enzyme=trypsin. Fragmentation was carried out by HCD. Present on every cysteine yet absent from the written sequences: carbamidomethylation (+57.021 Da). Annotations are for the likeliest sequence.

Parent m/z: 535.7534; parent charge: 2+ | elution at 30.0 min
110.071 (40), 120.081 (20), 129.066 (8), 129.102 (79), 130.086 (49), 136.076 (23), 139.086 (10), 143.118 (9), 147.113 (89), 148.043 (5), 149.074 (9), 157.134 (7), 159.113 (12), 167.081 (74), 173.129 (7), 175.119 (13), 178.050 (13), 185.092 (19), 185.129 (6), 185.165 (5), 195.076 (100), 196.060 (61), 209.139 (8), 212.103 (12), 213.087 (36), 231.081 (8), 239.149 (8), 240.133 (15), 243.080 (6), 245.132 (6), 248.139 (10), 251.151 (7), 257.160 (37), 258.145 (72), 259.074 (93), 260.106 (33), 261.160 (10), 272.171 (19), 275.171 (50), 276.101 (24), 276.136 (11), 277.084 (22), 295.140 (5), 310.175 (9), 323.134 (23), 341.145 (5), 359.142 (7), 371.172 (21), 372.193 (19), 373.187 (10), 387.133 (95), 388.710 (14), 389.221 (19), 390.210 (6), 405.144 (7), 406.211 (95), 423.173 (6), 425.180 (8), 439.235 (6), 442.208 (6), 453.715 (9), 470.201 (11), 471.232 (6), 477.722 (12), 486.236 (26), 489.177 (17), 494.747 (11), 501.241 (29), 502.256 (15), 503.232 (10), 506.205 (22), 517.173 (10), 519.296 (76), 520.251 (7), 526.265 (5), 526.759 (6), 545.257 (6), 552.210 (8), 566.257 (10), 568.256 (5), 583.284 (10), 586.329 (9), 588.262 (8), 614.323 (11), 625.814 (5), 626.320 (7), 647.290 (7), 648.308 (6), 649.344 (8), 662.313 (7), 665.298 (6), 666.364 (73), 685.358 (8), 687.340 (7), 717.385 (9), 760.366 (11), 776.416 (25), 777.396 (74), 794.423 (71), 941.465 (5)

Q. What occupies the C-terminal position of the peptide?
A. K, lysine.

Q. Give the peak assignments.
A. 147.11 -> y1, 275.17 -> y2, 406.21 -> y3, 519.30 -> y4, 666.36 -> y5, 794.42 -> y6, 941.47 -> y7, 471.23 -> y7++, 277.08 -> b2, 405.14 -> b3, 552.21 -> b4, 665.30 -> b5, 129.10 -> y1-H2O, 130.09 -> y1-NH3, 257.16 -> y2-H2O, 258.15 -> y2-NH3, 649.34 -> y5-NH3, 777.40 -> y6-NH3, 439.24 -> y7-CH4SO++, 213.09 -> b2-CH4SO, 259.07 -> b2-H2O, 341.15 -> b3-CH4SO, 387.13 -> b3-H2O, 647.29 -> b5-H2O, 245.13 -> int LM, 248.14 -> int QF-CO, 260.11 -> int MQ, 261.16 -> int FL, 276.10 -> int M(ox)Q, 276.14 -> int QF, 373.19 -> int LMQ, 389.22 -> int QFL, 120.08 -> F immonium

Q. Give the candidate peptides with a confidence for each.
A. EM(ox)QFLMQK, probability 99%

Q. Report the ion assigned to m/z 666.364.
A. m/z 666.364 is y5: the last 5 residues (FLMQK), charge 1+.

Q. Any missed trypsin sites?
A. No site was missed.